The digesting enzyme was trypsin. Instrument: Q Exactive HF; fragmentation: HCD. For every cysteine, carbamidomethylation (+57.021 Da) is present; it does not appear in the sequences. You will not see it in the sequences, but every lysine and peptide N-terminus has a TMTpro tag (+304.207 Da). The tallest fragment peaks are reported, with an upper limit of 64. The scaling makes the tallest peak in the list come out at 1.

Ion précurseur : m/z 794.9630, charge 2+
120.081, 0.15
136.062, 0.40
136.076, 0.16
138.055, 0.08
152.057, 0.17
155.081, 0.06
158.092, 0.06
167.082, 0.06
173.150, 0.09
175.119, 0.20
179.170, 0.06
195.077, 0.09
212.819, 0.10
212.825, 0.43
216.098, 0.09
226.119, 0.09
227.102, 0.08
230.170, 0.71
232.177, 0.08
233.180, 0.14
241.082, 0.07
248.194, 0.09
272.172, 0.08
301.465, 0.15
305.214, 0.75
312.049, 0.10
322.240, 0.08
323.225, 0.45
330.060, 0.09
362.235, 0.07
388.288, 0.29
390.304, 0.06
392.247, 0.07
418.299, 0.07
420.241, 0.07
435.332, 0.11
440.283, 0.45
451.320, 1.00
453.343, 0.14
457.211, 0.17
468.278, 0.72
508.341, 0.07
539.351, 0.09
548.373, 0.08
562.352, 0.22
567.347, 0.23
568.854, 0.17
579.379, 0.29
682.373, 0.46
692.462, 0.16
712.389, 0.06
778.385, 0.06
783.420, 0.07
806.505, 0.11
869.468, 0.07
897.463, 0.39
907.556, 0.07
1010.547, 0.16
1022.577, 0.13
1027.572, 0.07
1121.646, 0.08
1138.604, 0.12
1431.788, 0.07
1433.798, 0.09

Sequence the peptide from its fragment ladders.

Precursor: m/z 794.9630; charge: 2+; neutral mass: 1587.911 Da.

The y series goes from the C-terminus, and its starting value is water plus a proton (19.018):
y1 451.320: +432.302 = K(+304.21)
y2 579.379: +128.059 = Q
y3 692.462: +113.083 = L/I
y4 806.505: +114.043 = N
y5 907.556: +101.051 = T
y6 1022.577: +115.021 = D
y7 1121.646: +99.069 = V
From the last y ion up to MH+: 467.27 = Y with the terminal +304.21

b series, read from the N-terminus, beginning at a proton (1.007):
b1 468.278: +467.271 = Y with the terminal +304.21
b2 567.347: +99.069 = V
b3 682.373: +115.026 = D
b4 783.420: +101.047 = T
b5 897.463: +114.043 = N
b6 1010.547: +113.084 = L/I
b7 1138.604: +128.057 = Q
Mass difference, last b ion to MH+ minus H2O: 432.30 = K(+304.21)

We match the spectrum to YVDTNLQK, calculated mass 1587.912 Da. The masses do not tell L from I, so that choice is not read from the ladders.

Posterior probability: 0.99
Fragment ions: 136.076 -> imm. Y, 216.098 -> internal TN, 305.214 -> tag ion, 440.283 -> a(1), 451.320 -> y(1), 468.278 -> b(1), 539.351 -> a(2), 562.352 -> y(2)-NH3, 567.347 -> b(2), 579.379 -> y(2), 682.373 -> b(3), 692.462 -> y(3), 783.420 -> b(4), 806.505 -> y(4), 869.468 -> a(5), 897.463 -> b(5), 907.556 -> y(5), 1010.547 -> b(6), 1022.577 -> y(6), 1121.646 -> y(7), 1138.604 -> b(7)